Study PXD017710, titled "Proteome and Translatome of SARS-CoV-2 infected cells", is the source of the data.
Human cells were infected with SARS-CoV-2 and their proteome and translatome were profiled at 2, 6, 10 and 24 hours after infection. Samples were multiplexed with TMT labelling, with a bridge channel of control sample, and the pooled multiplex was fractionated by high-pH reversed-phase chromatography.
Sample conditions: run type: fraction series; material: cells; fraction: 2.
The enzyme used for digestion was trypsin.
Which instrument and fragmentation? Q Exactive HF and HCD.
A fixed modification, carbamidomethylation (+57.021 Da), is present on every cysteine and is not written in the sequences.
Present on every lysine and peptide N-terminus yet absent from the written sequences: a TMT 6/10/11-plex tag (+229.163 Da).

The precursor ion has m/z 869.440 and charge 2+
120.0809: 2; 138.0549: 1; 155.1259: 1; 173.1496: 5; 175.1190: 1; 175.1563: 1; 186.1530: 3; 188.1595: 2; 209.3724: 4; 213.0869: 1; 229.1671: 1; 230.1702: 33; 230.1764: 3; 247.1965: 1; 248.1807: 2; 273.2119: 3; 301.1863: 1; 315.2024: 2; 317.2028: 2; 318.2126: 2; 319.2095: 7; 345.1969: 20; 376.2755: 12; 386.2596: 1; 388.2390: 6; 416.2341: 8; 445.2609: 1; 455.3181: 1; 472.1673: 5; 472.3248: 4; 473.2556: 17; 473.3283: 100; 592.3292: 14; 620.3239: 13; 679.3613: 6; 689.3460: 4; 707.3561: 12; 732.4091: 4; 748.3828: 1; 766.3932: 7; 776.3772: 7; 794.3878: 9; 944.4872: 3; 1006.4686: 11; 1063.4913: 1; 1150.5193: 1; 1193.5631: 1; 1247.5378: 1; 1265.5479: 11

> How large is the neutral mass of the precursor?
First m/z − 1.00728, then × 2: 1736.865 Da.

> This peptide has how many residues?
Peptide length = 13 residues.

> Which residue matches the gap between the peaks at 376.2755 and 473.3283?
The difference is 97.0528, which corresponds to proline (P), residue mass 97.0528.

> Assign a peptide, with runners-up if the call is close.
DAGFSSPDGSDPK (0.99)

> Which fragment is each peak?
376.2755 [y1], 473.3283 [y2], 732.4091 [y5], 944.4872 [y7], 345.1969 [b1], 416.2341 [b2], 473.2556 [b3], 620.3239 [b4], 707.3561 [b5], 794.3878 [b6], 1006.4686 [b8], 1063.4913 [b9], 1150.5193 [b10], 1265.5479 [b11], 455.3181 [y2-H2O], 689.3460 [b5-H2O], 776.3772 [b6-H2O], 1247.5378 [b11-H2O], 317.2028 [a1], 388.2390 [a2], 445.2609 [a3], 592.3292 [a4], 679.3613 [a5], 766.3932 [a6], 213.0869 [internal-PD], 472.1673 [internal-PDGSD], 120.0809 [imm F], 230.1702 [cleaved tag]

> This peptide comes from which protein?
WD repeat-containing protein 48 (WDR48, Q8TAF3), residues 447 to 459.

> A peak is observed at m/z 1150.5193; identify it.
mz=1150.5193; ion=b10; description=the first 10 residues (DAGFSSPDGS), charge 1+